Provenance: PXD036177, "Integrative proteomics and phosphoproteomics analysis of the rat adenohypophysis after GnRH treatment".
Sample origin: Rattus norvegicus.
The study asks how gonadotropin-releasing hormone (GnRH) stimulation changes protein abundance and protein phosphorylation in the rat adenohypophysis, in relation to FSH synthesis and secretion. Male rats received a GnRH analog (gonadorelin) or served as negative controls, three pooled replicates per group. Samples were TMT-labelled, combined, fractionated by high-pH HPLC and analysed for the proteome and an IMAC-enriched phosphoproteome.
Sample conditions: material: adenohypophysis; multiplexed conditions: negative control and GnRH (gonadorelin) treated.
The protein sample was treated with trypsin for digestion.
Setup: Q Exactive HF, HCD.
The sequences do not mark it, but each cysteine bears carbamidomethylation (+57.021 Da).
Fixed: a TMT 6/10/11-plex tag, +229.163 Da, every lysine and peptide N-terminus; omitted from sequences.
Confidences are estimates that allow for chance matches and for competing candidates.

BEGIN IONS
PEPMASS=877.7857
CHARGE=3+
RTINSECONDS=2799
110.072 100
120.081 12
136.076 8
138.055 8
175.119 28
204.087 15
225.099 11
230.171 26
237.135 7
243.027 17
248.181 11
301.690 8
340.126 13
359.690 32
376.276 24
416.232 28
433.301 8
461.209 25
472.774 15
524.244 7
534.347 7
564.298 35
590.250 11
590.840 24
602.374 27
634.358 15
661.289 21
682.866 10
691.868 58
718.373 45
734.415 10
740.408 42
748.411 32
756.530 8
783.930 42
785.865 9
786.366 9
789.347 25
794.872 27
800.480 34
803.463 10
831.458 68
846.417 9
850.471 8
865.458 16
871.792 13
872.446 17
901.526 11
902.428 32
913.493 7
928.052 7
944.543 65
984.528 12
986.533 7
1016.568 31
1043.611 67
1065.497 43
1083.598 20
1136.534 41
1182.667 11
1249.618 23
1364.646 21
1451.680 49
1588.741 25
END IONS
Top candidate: GYNPGLLVHSDLAYLQAEGGGDR
Assignment confidence: confident
Competing matches: none
Modified residues: only the fixed ones | Error: +2.3 ppm | Share of listed intensity explained: 70% | Bonds covered: 16 of 22 | From protein: Nuclear factor NF-kappa-B p105 subunit (Nfkb1, Q63369) | Neutral mass: 2630.335 Da | Residues the ladder does not order: G1-N3, P4-G5, G19-D22
Fragment ions: immonium H at 110.072, immonium Y at 136.076, y1+ at 175.119, internal-HS at 225.099, intact tag at 230.171, internal-VH at 237.135, internal-HSD at 340.126, y5+ at 461.209, y10-H2O++ at 524.244, b3+ at 564.298, y6+ at 590.250, b9++ at 590.840, b10++ at 634.358, y7+ at 661.289, b11-H2O++ at 682.866, b11++ at 691.868, b5+ at 718.373, b12++ at 748.411, b13++ at 783.930, y15-H2O++ at 785.865, y15-NH3++ at 786.366, y8+ at 789.347, y15++ at 794.872, a6+ at 803.463, b6+ at 831.458, b14++ at 865.458, y9+ at 902.428, b15-NH3++ at 913.493, b7+ at 944.543, b8+ at 1043.611, y10+ at 1065.497, y11+ at 1136.534, y12+ at 1249.618, y13+ at 1364.646, y14+ at 1451.680, y15+ at 1588.741